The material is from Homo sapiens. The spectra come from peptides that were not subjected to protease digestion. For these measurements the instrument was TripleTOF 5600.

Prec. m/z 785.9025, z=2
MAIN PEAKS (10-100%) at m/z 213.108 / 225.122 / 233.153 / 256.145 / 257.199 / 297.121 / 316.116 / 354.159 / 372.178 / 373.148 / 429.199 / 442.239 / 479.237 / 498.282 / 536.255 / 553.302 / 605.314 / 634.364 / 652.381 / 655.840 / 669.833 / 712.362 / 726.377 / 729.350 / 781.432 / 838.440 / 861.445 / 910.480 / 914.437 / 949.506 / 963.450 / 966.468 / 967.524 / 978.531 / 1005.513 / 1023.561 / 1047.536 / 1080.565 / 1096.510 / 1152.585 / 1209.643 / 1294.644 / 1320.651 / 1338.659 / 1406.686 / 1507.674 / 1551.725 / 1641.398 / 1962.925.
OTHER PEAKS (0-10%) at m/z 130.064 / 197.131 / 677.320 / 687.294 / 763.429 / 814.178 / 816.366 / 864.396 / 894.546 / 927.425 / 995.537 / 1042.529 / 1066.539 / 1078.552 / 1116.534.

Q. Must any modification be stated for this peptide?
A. Yes, it is modified: cyclisation to pyroglutamate on the N-terminus.

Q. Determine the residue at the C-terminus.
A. Threonine (T)

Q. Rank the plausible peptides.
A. (pyro)-QGQKKVEELEGEIT 0.99

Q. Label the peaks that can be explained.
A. 233.153 (y2) | 257.199 (int. KK) | 297.121 (b3) | 316.116 (int. EGE) | 372.178 (int. EEL) | 429.199 (int. ELEG) | 553.302 (b5) | 605.314 (b11 2+) | 634.364 (b6-H2O) | 652.381 (b6) | 669.833 (b12 2+) | 726.377 (b13 2+) | 763.429 (b7-H2O) | 781.432 (b7) | 910.480 (b8) | 1005.513 (b9-H2O) | 1023.561 (b9) | 1152.585 (b10) | 1209.643 (b11) | 1320.651 (b12-H2O) | 1338.659 (b12)